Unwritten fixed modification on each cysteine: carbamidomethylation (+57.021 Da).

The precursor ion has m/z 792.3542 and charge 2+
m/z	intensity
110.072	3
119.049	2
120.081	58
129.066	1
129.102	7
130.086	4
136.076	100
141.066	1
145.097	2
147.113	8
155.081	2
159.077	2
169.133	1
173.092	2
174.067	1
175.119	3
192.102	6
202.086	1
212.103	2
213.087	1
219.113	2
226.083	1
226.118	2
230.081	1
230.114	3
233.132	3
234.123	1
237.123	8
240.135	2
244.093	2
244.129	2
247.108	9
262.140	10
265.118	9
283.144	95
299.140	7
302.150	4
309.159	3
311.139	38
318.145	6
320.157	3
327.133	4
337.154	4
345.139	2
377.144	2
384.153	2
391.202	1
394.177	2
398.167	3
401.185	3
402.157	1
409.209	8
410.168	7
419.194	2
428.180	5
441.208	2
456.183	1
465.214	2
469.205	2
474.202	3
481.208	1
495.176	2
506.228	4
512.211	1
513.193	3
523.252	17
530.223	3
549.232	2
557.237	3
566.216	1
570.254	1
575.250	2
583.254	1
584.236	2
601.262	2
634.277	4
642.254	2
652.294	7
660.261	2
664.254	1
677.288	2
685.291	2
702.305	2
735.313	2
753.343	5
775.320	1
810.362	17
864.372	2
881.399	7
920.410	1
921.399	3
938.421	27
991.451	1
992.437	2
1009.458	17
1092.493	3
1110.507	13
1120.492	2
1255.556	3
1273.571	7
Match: FYYTAGAGTENFDK (prob. 99%)
Chemical formula: C73H98N16O24
Calculated monoisotopic mass: 1582.6940 Da
Precursor mass error: -0.1 ppm
Explained intensity: 84%
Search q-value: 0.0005
Observed mass: 1582.694 Da
Termini: one end was not made by the enzyme
Fragment annotation:
120.081,Imm-F
129.066,internal-AG
129.102,y1-H2O
130.086,y1-NH3
136.076,Imm-Y
141.066,internal-GT-H2O
145.097,internal-TA-CO
147.113,y1
155.081,internal-TA-H2O
159.077,internal-GT
173.092,internal-TA
212.103,internal-TAG-H2O
226.083,internal-EN-H2O
230.114,internal-TAG
237.123,internal-YT-CO
244.093,internal-EN
244.129,y2-H2O
247.108,internal-YT-H2O
262.140,y2
265.118,internal-YT
283.144,a2
299.140,internal-YY-CO
311.139,b2
327.133,internal-YY
345.139,internal-TEN
377.144,internal-NFD
391.202,y3-H2O
409.209,y3
410.168,internal-YYT-H2O
428.180,internal-YYT
441.208,y8²⁺
474.202,b3
506.228,y4-NH3
523.252,y4
557.237,b4-H2O
575.250,b4
634.277,y5-H2O
652.294,y5
753.343,y6
810.362,y7
864.372,y8-NH3
881.399,y8
920.410,y9-H2O
921.399,y9-NH3
938.421,y9
991.451,y10-H2O
992.437,y10-NH3
1009.458,y10
1092.493,y11-H2O
1110.507,y11
1255.556,y12-H2O
1273.571,y12

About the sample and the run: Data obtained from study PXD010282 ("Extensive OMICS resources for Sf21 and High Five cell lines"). The study's record names Spodoptera frugiperda and Trichoplusia ni. Recorded for this sample: strain: Sf21; material: cells; extract: tryptic peptides, high pH reversed-phase prefractionated; method: MaxQuant Andromeda peak list, HCD FTMS. Protease for the digest: trypsin. Peaks come from MaxQuant's processed lists, in which most multiply charged fragments are given as 1+.